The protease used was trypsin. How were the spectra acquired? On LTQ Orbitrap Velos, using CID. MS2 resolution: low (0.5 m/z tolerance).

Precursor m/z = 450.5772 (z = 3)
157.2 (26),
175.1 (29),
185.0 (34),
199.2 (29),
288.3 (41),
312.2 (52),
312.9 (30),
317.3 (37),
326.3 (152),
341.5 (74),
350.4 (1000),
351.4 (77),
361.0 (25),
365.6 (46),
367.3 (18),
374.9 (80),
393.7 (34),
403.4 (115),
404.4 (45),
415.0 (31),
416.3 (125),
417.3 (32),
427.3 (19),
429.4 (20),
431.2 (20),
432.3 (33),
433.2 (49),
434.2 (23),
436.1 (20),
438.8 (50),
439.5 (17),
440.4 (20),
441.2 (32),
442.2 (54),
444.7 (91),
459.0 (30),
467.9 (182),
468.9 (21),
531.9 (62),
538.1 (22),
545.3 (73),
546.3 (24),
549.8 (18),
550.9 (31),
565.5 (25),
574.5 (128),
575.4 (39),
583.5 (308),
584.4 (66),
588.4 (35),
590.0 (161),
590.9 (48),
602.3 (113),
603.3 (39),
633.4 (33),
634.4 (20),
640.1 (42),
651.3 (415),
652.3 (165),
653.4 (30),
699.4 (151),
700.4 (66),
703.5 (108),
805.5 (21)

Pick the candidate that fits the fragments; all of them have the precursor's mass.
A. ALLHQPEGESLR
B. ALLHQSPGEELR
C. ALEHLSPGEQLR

Choose C, ALEHLSPGEQLR.

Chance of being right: 0.99
Fragment matches:
175.1,y1
185.0,b2
288.3,y2
326.3,b6++
350.4,y6++
374.9,b7++
393.7,y7++
403.4,b8++
416.3,y3
417.3,y3 iso1
433.2,b4-H2O
444.7,precursor-H2O+++
467.9,b9++
545.3,y4
574.5,y10-H2O++
583.5,y10++
588.4,b11++
602.3,y5
603.3,y5 iso1
651.3,b6
652.3,b6 iso1
699.4,y6
700.4,y6 iso1
805.5,b8